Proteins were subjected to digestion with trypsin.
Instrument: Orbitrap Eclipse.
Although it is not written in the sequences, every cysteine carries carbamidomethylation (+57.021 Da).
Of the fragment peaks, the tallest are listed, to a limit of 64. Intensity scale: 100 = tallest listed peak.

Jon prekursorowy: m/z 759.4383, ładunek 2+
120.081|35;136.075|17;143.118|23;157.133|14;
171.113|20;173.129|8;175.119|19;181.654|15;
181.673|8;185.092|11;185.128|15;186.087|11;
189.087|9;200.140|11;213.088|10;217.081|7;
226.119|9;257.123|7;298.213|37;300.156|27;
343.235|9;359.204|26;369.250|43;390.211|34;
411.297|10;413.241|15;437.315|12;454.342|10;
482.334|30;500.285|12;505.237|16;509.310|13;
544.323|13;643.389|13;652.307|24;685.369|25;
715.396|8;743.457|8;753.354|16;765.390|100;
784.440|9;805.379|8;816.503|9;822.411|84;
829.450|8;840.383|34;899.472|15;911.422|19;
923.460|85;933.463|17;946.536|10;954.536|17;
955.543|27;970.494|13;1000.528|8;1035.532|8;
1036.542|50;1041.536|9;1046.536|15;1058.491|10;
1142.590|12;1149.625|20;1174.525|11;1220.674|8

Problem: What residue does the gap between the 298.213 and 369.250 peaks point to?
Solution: The spacing of 71.037 matches alanine (A), whose residue mass is 71.037.

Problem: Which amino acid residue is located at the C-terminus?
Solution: R (arginine).

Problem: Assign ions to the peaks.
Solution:
175.119,y1+ +R
359.204,y3+ +SP
765.390,y7+
822.411,y8+ +G
923.460,y9+ +T
1036.542,y10+ +L
1149.625,y11+ +L
1220.674,y12+ +A
185.128,b2+ +AL
298.213,b3+ +L
369.250,b4+ +A
482.334,b5+ +L
805.379,y8-NH3+
157.133,a2+
454.342,a5+
185.092,int. SP
213.088,int. PD
411.297,int. LLAL

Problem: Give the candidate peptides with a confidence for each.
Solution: ALLALLTGPPPDSPR
How sure: near certain
Another precursor seems to contribute: AVEIVGQAMTTDFASTFDGSAR, 3+, precursor 758.70. Ions: b2+ 171.113, b3+ 300.156, y4+ 390.211, b4+ 413.241, y5+ 505.237, y6+ 652.307, y7+ 753.354, y8+ 840.383, b9+ 899.472, y9+ 911.422, y10+ 1058.491